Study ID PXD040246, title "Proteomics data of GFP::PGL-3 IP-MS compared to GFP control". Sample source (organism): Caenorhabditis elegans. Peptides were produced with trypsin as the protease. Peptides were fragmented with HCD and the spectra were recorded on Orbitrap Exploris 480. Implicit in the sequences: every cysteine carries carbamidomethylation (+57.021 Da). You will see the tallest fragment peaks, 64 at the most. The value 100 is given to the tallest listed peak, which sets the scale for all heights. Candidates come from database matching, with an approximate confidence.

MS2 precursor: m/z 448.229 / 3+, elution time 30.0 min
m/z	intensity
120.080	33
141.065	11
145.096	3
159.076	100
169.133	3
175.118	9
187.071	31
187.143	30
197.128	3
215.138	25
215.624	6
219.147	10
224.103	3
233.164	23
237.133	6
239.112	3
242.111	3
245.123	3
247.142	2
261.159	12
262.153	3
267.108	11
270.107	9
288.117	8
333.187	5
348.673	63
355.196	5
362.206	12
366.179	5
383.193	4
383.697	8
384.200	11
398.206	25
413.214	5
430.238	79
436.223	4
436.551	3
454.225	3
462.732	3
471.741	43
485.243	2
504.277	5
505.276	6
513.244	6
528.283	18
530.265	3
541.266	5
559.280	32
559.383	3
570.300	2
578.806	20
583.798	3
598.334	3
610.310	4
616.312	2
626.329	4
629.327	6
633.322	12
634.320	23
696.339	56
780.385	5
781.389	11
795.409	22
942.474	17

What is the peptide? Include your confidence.
DATLFVHEPASR [99%]

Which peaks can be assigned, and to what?
y1 at 175.118, y2 at 262.153, y3 at 333.187, y4 at 430.238, y4^2+ at 215.624, y5 at 559.280, y6 at 696.339, y6^2+ at 348.673, y7 at 795.409, y7^2+ at 398.206, y8 at 942.474, y8^2+ at 471.741, y9^2+ at 528.283, y10^2+ at 578.806, b2 at 187.071, b3 at 288.117, b10^2+ at 541.266, y2-17 at 245.123, y4-17 at 413.214, y8-18^2+ at 462.732, b3-18 at 270.107, b4-18 at 383.193, b6-18 at 629.327, b7-18^2+ at 383.697, a2 at 159.076, TL-28 internal at 187.143, TL-18 internal at 197.128, TL internal at 215.138, FV-28 internal at 219.147, LF-28 internal at 233.164, VH internal at 237.133, HE-28 internal at 239.112, FV internal at 247.142, LF internal at 261.159, HE internal at 267.108, TLF internal at 362.206, FVH internal at 384.200, FVHE internal at 513.244, imm. F at 120.080